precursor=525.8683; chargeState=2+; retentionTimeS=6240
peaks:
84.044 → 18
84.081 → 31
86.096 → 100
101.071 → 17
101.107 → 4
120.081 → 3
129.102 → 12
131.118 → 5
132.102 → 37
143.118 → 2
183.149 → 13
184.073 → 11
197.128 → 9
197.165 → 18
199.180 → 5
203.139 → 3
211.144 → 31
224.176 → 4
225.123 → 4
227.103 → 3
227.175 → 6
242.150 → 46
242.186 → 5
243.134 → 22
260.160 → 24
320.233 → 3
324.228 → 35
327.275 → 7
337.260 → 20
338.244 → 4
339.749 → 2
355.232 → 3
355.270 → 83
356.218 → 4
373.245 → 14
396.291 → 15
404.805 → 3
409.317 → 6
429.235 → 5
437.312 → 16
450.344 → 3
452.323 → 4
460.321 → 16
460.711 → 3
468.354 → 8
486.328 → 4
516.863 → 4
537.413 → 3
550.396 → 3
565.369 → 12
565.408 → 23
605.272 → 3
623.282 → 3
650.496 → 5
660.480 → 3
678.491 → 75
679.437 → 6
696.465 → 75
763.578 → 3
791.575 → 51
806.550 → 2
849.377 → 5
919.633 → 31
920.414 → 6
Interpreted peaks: 86.096 [imm(L/I)] | 355.270 [b3] | 696.465 [y6] | 678.491 [b6] | 791.575 [b7] | 242.150 [y2-H2O] | 132.102 [y1] | 324.228 [internal LIP] | 84.081 [imm(K-NH3)] | 211.144 [internal IP] | 919.633 [b8] | 260.160 [y2] | 565.408 [b5] | 243.134 [y2-NH3] | 337.260 [b3-H2O] | 84.044 [imm(Q-NH3)] | 101.071 [imm(Q)] | 460.321 [b8 2+] | 437.312 [internal LIPL] | 396.291 [b7 2+] | 373.245 [y3] | 183.149 [internal IP-CO] | 565.369 [internal PLLLQ] | 327.275 [a3] | 227.175 [internal LI] | 679.437 [y6-NH3] | 199.180 [internal LI-CO] | 650.496 [a6] | 242.186 [b2] | 356.218 [y3-NH3] | 516.863 [precursor-H2O 2+] | 338.244 [b3-NH3] | 452.323 [b4] | 486.328 [y4] | 224.176 [b2-H2O] | 101.107 [a1] | 537.413 [a5] | 660.480 [b6-H2O] | 355.232 [y3-H2O] | 763.578 [a7] | 339.749 [b6 2+]
Sequence: KLIPLLLQL
Reliability: 0.99
Formula: C52H95N11O11
Theoretical neutral mass: 1049.7213 Da
Mass error: +0.8 ppm
Backbone bonds with an ion: 7 of 8
Residues whose order the peaks leave open: K1-L2

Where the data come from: Derived from Homo sapiens. The sample: run type: fraction series; strain: SK-N-MC expressing HLA-A*02:01; material: cells; health: Ewing sarcoma; treatment: interferon gamma; dose: 100 IU/mL; time: 24 h; extract: HLA class I peptides (bb7.2 immunoprecipitation); fraction: 1. These peptides were analyzed without prior protease digestion. How were the spectra acquired? On Orbitrap Fusion, using HCD.